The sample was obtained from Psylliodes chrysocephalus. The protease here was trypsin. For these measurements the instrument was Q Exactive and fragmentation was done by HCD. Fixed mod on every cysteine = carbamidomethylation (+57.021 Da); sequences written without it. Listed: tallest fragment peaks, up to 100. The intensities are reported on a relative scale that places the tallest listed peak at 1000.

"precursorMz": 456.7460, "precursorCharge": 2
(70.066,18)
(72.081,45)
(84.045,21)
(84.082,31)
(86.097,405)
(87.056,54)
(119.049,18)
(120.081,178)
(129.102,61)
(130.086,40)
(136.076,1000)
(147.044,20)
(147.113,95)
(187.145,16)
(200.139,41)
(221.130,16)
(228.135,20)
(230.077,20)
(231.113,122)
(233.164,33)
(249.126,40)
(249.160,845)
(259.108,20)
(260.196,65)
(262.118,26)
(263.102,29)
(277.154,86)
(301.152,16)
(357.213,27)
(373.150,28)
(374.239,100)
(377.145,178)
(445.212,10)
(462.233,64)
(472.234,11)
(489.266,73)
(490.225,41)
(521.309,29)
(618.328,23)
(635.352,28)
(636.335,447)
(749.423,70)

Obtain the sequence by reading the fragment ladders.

With m/z 456.7460 and charge 2+, the precursor has a neutral mass of 911.477 Da.

The y-ion series, read from the C-terminus, with a start of 19.018 (water plus a proton):
y1 147.113: +128.095 = K
y2 260.196: +113.083 = L/I
y3 374.239: +114.043 = N
y4 489.266: +115.027 = D
y5 636.335: +147.069 = F
y6 749.423: +113.088 = L/I
Last y -> MH+ (whole peptide): 163.06 = Y

matched_peptide = YIFDNIK; calculated_mass = 911.475 Da. The masses do not tell L from I, so that choice is not read from the ladders.

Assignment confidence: almost certain
Peak identities:
84.082	imm. K-NH3
86.097	imm. L/I
87.056	imm. N
120.081	imm. F
129.102	y1-H2O
130.086	y1-NH3
136.076	imm. Y
147.113	y1
200.139	internal NI-CO
228.135	internal NI
230.077	internal DN
249.160	a2
260.196	y2
263.102	internal FD
277.154	b2
357.213	y3-NH3
374.239	y3
377.145	internal FDN
489.266	y4
490.225	internal IFDN
618.328	y5-H2O
636.335	y5
749.423	y6